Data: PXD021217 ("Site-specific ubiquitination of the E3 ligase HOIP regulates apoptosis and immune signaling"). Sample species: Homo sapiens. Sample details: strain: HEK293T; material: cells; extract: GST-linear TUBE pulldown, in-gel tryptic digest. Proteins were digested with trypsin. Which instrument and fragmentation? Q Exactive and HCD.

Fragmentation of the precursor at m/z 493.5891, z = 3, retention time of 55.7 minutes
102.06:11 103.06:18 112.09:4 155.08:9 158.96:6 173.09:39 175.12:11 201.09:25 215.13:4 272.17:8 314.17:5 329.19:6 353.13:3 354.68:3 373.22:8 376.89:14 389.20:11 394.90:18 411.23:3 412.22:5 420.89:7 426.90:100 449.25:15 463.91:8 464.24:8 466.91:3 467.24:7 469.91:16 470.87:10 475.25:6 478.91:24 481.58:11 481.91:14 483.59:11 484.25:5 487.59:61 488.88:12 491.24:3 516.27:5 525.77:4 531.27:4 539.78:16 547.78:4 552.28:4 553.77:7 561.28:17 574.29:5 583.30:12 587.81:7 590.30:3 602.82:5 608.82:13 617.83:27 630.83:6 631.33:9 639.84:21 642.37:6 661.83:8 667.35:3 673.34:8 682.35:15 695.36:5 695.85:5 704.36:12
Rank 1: AELALSLLQETPR plus a calcium ion in place of two protons (+37.947 Da), site not determined (prob. 90%)
From protein: E3 ubiquitin-protein ligase RNF31 (RNF31, Q96EP0); Species: Homo sapiens; Observed mass: 1477.745 Da
Ions assigned: 102.06 imm E; 112.09 imm R-NH3; 173.09 a2; 175.12 y1; 201.09 b2; 272.17 y2; 314.17 b3; 373.22 y3; 389.20 y10³⁺; 426.90 y11³⁺; 469.91 y12³⁺; 487.59 precursor-H2O³⁺; 491.24 y8²⁺; 547.78 y9²⁺; 574.29 y10-H2O²⁺; 583.30 y10²⁺; 630.83 y11-H2O²⁺; 631.33 y11-NH3²⁺; 639.84 y11²⁺; 695.36 y12-H2O²⁺; 695.85 y12-NH3²⁺; 704.36 y12²⁺